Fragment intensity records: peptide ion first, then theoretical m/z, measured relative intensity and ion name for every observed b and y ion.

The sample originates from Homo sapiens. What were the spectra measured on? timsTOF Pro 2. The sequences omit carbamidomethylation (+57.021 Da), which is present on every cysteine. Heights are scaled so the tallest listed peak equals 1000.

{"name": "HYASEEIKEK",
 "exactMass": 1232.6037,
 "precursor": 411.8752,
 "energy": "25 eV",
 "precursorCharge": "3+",
 "MZ": [276.155, 301.130, 372.167, 404.250, 431.729, 459.199, 517.334, 588.241, 646.377, 717.284, 775.420, 830.368, 862.452, 933.489],
 "abundance": [112, 593, 419, 1000, 83, 530, 459, 474, 291, 553, 360, 130, 463, 173],
 "ann": ["y2", "b2", "b3", "y3", "y7 2+", "b4", "y4", "b5", "y5", "b6", "y6", "b7", "y7", "y8"]}

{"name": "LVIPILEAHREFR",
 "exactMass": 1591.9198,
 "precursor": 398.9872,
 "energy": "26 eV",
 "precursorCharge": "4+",
 "MZ": [322.187, 326.244, 372.699, 408.217, 423.297, 451.230, 472.738, 529.281, 585.823, 607.331, 634.349, 744.390, 815.427, 944.470, 1057.554],
 "abundance": [347, 363, 684, 395, 637, 400, 1000, 995, 490, 195, 574, 458, 337, 216, 437],
 "ann": ["y2", "b3", "y5 2+", "y6 2+", "b4", "y3", "y7 2+", "y8 2+", "y9 2+", "y4", "y10 2+", "y5", "y6", "y7", "y8"]}

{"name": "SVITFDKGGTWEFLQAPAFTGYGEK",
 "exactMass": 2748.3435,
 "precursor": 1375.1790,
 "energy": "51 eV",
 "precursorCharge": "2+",
 "MZ": [333.177, 496.240, 553.262, 663.335, 791.430, 801.378, 848.451, 969.468, 1040.505, 1281.647, 1321.642],
 "abundance": [333, 404, 1000, 273, 798, 444, 768, 374, 91, 525, 970],
 "ann": ["y3", "y4", "y5", "b6", "b7", "y7", "b8", "y9", "y10", "y12", "b12"]}

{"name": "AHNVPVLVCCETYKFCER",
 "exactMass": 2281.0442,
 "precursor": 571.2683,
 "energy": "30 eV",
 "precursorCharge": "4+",
 "MZ": [209.103, 323.146, 422.215, 464.192, 519.267, 611.261, 618.336, 646.774, 726.789, 731.420, 739.356, 830.488, 832.865, 902.419, 1003.467, 1132.509, 1292.540],
 "abundance": [909, 525, 788, 778, 717, 424, 636, 788, 1000, 444, 758, 202, 717, 212, 748, 475, 444],
 "ann": ["b2", "b3", "b4", "y3", "b5", "y4", "b6", "y9 2+", "y10 2+", "b7", "y5", "b8", "y12 2+", "y6", "y7", "y8", "y9"]}

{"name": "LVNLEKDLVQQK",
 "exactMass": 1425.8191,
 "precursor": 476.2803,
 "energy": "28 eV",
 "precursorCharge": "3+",
 "MZ": [275.171, 327.203, 403.230, 463.271, 494.277, 502.298, 550.819, 607.841, 615.382, 657.375, 730.409, 812.451, 858.504, 987.547, 1100.631],
 "abundance": [536, 413, 855, 413, 747, 413, 652, 1000, 341, 602, 391, 246, 283, 167, 464],
 "ann": ["y2", "b3", "y3", "b8 2+", "y8 2+", "y4", "y9 2+", "y10 2+", "y5", "y11 2+", "y6", "b7", "y7", "y8", "y9"]}

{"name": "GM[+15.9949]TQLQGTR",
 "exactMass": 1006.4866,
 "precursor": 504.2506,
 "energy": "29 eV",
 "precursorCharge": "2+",
 "MZ": [333.188, 461.247, 574.331, 702.389, 732.335, 803.437],
 "abundance": [380, 444, 959, 404, 474, 1000],
 "ann": ["y3", "y4", "y5", "y6", "b7", "y7"]}